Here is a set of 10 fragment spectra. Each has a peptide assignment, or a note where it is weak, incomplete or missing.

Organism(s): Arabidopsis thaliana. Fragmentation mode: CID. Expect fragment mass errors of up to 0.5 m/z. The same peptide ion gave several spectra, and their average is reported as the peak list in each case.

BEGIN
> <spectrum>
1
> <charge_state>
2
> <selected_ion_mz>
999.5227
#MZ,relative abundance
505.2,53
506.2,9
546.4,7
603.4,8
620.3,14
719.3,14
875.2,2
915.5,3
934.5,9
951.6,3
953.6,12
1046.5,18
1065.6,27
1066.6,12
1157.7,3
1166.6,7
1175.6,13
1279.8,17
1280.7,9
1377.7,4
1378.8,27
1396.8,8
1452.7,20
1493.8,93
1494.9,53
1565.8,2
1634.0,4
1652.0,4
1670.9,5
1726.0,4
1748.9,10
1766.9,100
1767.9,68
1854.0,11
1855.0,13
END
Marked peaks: 505.2 -> y5, 620.3 -> y6 +D, 719.3 -> y7 +V, 1046.5 -> y10 +ITI, 1175.6 -> y11 +E, 1452.7 -> y14 +GGY, 546.4 -> b2 +(itraq4)-EK(itraq4), 603.4 -> b3 +G, 1065.6 -> b7, 1166.6 -> b8 +T, 1279.8 -> b9 +I, 1378.8 -> b10 +V, 1493.8 -> b11 +D, 1652.0 -> b13 +AS, 1766.9 -> b14 +N(deam), 915.5 -> y9-H2O, 1157.7 -> y11-H2O, 1377.7 -> y13-H2O, 934.5 -> b6-H2O, 1634.0 -> b13-H2O, 1748.9 -> b14-H2O, 506.2 -> y5 isotope, 1066.6 -> b7 isotope, 1280.7 -> b9 isotope, 1494.9 -> b11 isotope, 1767.9 -> b14 isotope
First choice: (itraq4)-EK(itraq4)GGYEITIVDASN(deam)GR
Est. probability: 0.99
Close rivals: n/a
Mods: an iTRAQ 4-plex tag on the N-terminus, an iTRAQ 4-plex tag on K2 and deamidation on N14 | Backbone bonds with an ion: 11 of 15 | Species: Arabidopsis thaliana

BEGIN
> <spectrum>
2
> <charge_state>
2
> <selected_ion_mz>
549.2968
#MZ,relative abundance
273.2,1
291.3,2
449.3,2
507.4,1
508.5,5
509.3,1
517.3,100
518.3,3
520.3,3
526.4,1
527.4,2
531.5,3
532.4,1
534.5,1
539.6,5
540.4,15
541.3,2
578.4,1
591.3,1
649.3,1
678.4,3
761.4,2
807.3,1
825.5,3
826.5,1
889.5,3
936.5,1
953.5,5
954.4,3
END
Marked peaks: 291.3 -> y1 +K(itraq4), 449.3 -> y3 +GT, 520.3 -> y4 +A, 825.5 -> y7 +M(ox)SA, 649.3 -> b5, 540.4 -> precursor-H2O(2+), 826.5 -> y7 isotope
First choice: (itraq4)-QM(ox)SAAGTK(itraq4)
Est. probability: 0.90
Close rivals: n/a
Mods: an iTRAQ 4-plex tag on the N-terminus, oxidation on M2 and an iTRAQ 4-plex tag on K8 | Backbone bonds with an ion: 4 of 7 | Species: Arabidopsis thaliana

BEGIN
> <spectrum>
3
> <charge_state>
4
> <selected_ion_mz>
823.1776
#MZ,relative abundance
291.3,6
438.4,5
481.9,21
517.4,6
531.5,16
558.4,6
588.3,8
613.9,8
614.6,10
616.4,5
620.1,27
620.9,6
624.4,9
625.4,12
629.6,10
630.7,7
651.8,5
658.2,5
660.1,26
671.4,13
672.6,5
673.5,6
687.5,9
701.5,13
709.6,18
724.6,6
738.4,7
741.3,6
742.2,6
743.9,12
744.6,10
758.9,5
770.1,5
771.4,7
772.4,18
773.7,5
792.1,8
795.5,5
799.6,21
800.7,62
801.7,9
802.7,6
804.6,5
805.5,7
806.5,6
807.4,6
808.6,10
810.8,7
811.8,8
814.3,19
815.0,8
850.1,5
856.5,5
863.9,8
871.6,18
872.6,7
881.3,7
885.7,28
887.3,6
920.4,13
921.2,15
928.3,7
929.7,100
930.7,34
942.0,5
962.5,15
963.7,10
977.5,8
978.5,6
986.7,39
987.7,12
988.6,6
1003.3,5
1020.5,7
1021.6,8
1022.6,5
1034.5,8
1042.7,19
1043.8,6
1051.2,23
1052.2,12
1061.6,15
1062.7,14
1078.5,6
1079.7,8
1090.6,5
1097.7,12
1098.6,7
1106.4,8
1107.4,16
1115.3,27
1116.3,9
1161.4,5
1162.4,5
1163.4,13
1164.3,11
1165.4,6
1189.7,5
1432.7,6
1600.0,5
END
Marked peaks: 291.3 -> y1 +K(itraq4), 629.6 -> y9(2+), 709.6 -> y10(2+) +C(cam), 758.9 -> y11(2+) +V, 929.7 -> y14(2+) +PDE, 620.1 -> y14(3+), 986.7 -> y15(2+) +N, 1051.2 -> y16(2+) +E, 1115.3 -> y17(2+) +Q, 743.9 -> y17(3+), 558.4 -> b4, 671.4 -> b5 +L, 799.6 -> b6 +Q, 962.5 -> b7 +Y, 481.9 -> b7(2+), 1061.6 -> b8 +V, 531.5 -> b8(2+), 1189.7 -> b9 +Q, 660.1 -> b10(2+) +E, 1432.7 -> b11 +N, 920.4 -> y14-H2O(2+), 672.6 -> b5 isotope
First choice: (itraq4)-TLQALQYVQENPDEVC(cam)PAGWK(itraq4)PGEK(itraq4)
Est. probability: 0.99
Close rivals: n/a
Mods: an iTRAQ 4-plex tag on the N-terminus, carbamidomethylation on C16, an iTRAQ 4-plex tag on K21 and an iTRAQ 4-plex tag on K25 | Backbone bonds with an ion: 12 of 24 | Species: Arabidopsis thaliana

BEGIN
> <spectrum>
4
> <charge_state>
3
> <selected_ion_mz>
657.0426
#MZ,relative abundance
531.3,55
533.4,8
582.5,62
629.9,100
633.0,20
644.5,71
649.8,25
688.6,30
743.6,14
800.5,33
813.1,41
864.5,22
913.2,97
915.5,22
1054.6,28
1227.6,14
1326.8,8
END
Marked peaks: 1054.6 -> y12, 915.5 -> b7, 1227.6 -> b11, 1326.8 -> b12 +V, 813.1 -> b16(2+), 800.5 -> a6
First choice: (itraq4)-VM(ox)LRPASPGTGVIAGGAVR
Est. probability: 0.60
Close rivals: n/a

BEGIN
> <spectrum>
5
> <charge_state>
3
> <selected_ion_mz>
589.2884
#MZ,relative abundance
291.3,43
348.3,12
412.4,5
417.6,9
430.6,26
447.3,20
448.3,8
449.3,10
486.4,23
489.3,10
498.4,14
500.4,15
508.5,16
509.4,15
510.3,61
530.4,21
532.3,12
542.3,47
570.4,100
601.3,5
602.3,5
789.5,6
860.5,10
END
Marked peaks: 447.3 -> y4, 860.5 -> y9, 430.6 -> y9(2+), 510.3 -> b8(2+), 601.3 -> y6-H2O, 789.5 -> b6-H2O, 448.3 -> y4 isotope
First choice: (itraq4)-TM(ox)EVDAVIGADGANSR
Est. probability: 0.60
Close rivals: n/a

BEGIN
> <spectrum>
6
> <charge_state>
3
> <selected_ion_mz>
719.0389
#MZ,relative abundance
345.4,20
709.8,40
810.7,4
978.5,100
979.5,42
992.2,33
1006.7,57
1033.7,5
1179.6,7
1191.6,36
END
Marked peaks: 345.4 -> y4(2+), 978.5 -> b7, 979.5 -> b7 isotope
First choice: (itraq4)-NRDGVYEPDFEK(itraq4)LER
Est. probability: 0.60
Close rivals: n/a

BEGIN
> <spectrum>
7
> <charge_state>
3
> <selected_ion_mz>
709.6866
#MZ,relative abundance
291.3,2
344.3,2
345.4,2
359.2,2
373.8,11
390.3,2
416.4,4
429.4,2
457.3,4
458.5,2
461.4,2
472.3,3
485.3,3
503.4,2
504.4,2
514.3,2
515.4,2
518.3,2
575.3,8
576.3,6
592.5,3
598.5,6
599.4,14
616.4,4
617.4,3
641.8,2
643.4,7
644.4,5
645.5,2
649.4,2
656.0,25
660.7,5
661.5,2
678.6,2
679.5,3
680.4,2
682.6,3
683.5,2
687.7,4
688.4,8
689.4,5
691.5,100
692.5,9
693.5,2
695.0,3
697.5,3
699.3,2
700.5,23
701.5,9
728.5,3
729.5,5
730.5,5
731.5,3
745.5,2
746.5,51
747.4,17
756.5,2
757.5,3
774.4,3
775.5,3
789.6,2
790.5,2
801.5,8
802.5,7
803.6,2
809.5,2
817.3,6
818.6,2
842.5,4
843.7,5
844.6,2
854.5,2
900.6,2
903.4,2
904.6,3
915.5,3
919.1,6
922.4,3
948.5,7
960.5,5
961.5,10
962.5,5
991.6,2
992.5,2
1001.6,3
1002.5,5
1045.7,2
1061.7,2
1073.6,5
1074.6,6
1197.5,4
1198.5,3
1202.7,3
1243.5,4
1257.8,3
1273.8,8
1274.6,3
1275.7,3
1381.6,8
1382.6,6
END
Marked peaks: 291.3 -> y1 +K(itraq4), 592.5 -> y4 +SDV, 649.4 -> y5 +G, 746.5 -> y6 +P, 373.8 -> y6(2+), 817.3 -> y7 +A, 922.4 -> b7, 1197.5 -> b9 +C(cam)D, 599.4 -> b9(2+), 656.0 -> b10(2+) +L, 1381.6 -> b11 +A, 691.5 -> b11(2+), 575.3 -> y4-NH3, 747.4 -> y6 isotope, 1198.5 -> b9 isotope, 1382.6 -> b11 isotope
First choice: (itraq4)-GVC(cam)SNFLC(cam)DLAPGSDVK(itraq4)
Est. probability: 0.99
Close rivals: n/a
Mods: an iTRAQ 4-plex tag on the N-terminus, carbamidomethylation on C3, carbamidomethylation on C8 and an iTRAQ 4-plex tag on K17 | Backbone bonds with an ion: 7 of 16 | Species: Arabidopsis thaliana

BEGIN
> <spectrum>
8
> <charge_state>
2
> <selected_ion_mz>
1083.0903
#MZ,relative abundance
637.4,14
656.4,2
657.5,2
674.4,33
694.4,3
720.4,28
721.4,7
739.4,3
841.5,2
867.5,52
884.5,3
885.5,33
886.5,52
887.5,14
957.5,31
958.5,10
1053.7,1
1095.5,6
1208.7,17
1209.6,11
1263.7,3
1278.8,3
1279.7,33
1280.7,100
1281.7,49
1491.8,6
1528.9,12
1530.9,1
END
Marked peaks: 674.4 -> y5, 886.5 -> y7 +PD, 957.5 -> y8 +A, 1280.7 -> y11 +PIL, 1528.9 -> y13 +TF, 637.4 -> b4, 885.5 -> b6 +TF, 1095.5 -> b8 +PI, 1208.7 -> b9 +L, 1279.7 -> b10 +A, 1491.8 -> b12 +PD, 656.4 -> y5-H2O, 1263.7 -> y11-NH3, 720.4 -> b5-H2O, 867.5 -> b6-H2O, 887.5 -> y7 isotope, 958.5 -> y8 isotope, 1209.6 -> b9 isotope, 1281.7 -> y11 isotope
First choice: (itraq4)-YSEITFPILAPDPATNK(itraq4)
Est. probability: 0.90
Close rivals: n/a
Mods: an iTRAQ 4-plex tag on the N-terminus and an iTRAQ 4-plex tag on K17 | Backbone bonds with an ion: 6 of 16 | Species: Arabidopsis thaliana

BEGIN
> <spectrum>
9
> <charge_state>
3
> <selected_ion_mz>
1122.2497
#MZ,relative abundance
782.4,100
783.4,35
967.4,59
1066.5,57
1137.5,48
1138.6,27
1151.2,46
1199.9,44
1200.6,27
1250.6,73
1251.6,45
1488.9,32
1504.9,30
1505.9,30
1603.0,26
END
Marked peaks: 1504.9 -> y10, 1199.9 -> y20(2+), 782.4 -> b7, 967.4 -> b9 +NA, 1066.5 -> b10 +V, 1137.5 -> b11 +A, 1250.6 -> b12 +L, 783.4 -> b7 isotope, 1138.6 -> b11 isotope, 1251.6 -> b12 isotope, 1505.9 -> y10 isotope
First choice: (itraq4)-GGSTGYDNAVALPAGGRGDEEELVK(itraq4)ENVK(itraq4)
Est. probability: 0.60
Close rivals: n/a

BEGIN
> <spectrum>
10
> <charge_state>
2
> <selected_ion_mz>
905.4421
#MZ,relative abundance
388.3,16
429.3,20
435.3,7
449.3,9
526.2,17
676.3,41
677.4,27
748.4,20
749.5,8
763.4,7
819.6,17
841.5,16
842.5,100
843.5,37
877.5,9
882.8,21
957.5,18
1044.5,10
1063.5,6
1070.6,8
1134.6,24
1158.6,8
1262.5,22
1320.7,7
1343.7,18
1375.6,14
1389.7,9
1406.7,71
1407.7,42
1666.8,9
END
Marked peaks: 435.3 -> y3 +M(ox)IR, 677.4 -> y5 +EI, 748.4 -> y6 +A, 819.6 -> y7 +A, 1134.6 -> y10 +LDS, 1406.7 -> y13 +SAN, 676.3 -> b6, 1262.5 -> b12, 1375.6 -> b13 +I, 1389.7 -> y13-NH3, 1044.5 -> b10-H2O, 749.5 -> y6 isotope, 1407.7 -> y13 isotope
First choice: (itraq4)-GSDSANLDSAAEIM(ox)IR
Est. probability: 0.90
Close rivals: n/a
Mods: an iTRAQ 4-plex tag on the N-terminus and oxidation on M14 | Backbone bonds with an ion: 7 of 15 | Species: Arabidopsis thaliana